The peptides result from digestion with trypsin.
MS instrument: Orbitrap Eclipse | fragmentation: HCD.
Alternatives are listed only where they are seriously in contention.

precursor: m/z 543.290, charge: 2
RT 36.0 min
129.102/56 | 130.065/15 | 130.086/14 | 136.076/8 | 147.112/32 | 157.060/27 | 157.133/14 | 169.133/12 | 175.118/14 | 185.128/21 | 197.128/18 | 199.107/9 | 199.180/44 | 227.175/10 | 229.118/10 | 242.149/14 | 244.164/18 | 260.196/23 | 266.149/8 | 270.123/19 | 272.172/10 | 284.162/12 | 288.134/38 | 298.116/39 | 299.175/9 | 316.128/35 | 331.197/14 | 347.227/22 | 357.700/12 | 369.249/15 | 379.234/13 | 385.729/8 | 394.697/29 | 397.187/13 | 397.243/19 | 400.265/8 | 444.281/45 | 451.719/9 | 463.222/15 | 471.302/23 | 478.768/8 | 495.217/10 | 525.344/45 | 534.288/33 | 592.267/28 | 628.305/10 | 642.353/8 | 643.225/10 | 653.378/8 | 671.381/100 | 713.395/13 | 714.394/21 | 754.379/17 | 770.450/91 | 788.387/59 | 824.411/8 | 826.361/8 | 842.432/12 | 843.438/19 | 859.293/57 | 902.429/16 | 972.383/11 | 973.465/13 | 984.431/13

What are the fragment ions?
147.112 y1, 244.164 y2, 400.265 y3, 471.302 y4, 671.381 y6, 770.450 y7, 385.729 y7(2+), 478.768 y8(2+), 316.128 b2, 129.102 y1-18, 130.086 y1-17, 298.116 b2-18, 397.187 b3-18, 288.134 a2, 534.288 precursor-18(2+)

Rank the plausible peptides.
EWVEAARPK - 99%
Probably mixed in: IANPVEGSSGR (2+), giving 175.118 y1, 185.128 b2, 463.222 y5, 592.267 y6, 788.387 y8, 902.429 y9, 973.465 y10